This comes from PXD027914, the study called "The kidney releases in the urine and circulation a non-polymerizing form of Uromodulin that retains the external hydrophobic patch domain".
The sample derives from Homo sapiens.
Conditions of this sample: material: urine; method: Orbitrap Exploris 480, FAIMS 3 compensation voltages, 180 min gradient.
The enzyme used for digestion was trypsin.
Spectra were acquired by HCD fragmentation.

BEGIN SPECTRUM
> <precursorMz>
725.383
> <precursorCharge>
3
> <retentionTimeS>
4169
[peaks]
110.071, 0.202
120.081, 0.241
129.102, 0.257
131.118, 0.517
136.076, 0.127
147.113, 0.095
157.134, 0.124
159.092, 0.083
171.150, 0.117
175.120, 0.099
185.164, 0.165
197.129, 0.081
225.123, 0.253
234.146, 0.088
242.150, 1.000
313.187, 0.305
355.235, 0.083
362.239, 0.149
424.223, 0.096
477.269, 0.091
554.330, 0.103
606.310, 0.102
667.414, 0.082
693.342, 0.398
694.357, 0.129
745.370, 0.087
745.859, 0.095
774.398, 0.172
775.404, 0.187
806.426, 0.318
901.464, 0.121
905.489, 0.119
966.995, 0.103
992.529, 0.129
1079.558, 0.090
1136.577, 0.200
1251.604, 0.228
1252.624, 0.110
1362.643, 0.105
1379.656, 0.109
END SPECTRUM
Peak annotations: {"147.113": "y(1)", "234.146": "y(2)", "362.239": "y(3)", "477.269": "y(4)", "606.310": "y(5)", "693.342": "y(6)", "806.426": "y(7)", "905.489": "y(8)", "992.529": "y(9)", "1079.558": "y(10)", "1136.577": "y(11)", "1251.604": "y(12)", "1379.656": "y(13)", "966.995": "y(18)++", "242.150": "b(2)", "355.235": "b(3)", "554.330": "b(5)", "667.414": "b(6)", "129.102": "y(1)-H2O", "1362.643": "y(13)-NH3", "745.370": "y(14)-H2O++", "745.859": "y(14)-NH3++", "225.123": "b(2)-NH3", "1252.624": "b(12)-NH3", "313.187": "int(LQA)"}
Suggested sequence: LQLQALQQN(deam)GSSVLSEDKSK 99%
Modified residues: deamidation on N9
Explained intensity: 66%
Bond coverage: 17 of 19
From protein: Angiotensin-converting enzyme 2 (ACE2, Q9BYF1)
Position in protein: 95-114
Neutral mass: 2173.127 Da
Order not shown by the fragments: L1-Q2, Q4-A5